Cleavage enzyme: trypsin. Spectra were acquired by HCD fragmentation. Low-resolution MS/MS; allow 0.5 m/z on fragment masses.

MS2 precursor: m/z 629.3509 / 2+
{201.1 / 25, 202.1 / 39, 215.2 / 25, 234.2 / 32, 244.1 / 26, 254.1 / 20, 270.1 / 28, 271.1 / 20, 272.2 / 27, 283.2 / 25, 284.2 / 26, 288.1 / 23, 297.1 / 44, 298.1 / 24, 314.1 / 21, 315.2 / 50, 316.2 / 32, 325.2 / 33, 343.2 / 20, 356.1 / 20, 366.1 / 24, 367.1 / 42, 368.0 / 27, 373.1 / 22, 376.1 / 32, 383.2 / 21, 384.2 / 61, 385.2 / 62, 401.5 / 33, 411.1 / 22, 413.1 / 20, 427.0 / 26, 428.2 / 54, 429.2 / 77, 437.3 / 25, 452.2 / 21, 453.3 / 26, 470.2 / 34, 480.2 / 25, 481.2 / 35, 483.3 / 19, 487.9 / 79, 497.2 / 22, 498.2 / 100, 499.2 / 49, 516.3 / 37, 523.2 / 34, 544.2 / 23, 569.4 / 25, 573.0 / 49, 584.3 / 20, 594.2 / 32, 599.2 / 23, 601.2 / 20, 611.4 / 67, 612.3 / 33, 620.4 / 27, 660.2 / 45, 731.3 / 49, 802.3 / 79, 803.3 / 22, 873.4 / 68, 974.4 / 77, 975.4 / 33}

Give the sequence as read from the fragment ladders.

The neutral mass of the precursor (m/z 629.3509, 2+) is 1256.687 Da.

Stepping through the y ions from the C-terminus, beginning from water plus a proton (19.018):
y2 234.2: +215.2 = a gap that fits K/Q + S, or N + T (order open)
y4 376.1: +141.9 = perhaps A + A
y5 523.2: +147.1 = F
y6 660.2: +137.0 = H
y7 731.3: +71.1 = A
y8 802.3: +71.0 = A
y9 873.4: +71.1 = A
y10 974.4: +101.0 = T
Subtract the last y ion from the whole peptide (MH+): 283.3 = a gap that fits P + W (order open)

We read the b series from the N-terminus, starting from a proton (1.007):
b? 284.2: +283.2 = a gap that fits P + W (order open)
b? 385.2: +101.0 = T

So far the sequence reads <gap 283.2>TAAAHF<gap 141.9><gap 215.2>, with masses in place of the unread parts.

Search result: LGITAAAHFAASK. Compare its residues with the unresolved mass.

283.2 = LGI (calculated 283.190)
141.9 = AA (calculated 142.074)
215.2 = SK (calculated 215.127)
Total: 1256.688 Da calculated, 1256.687 Da from the precursor.

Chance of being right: 99%
What each peak is:
234.2 → y2
284.2 → b3
366.1 → y7++
367.1 → b4-H2O
376.1 → y4
385.2 → b4
401.5 → y8++
437.3 → y9++
487.9 → y10++
523.2 → y5
544.2 → y11++
573.0 → y12++
620.4 → prec-H2O++
660.2 → y6
731.3 → y7
802.3 → y8
803.3 → y8 isotope
873.4 → y9
974.4 → y10
975.4 → y10 isotope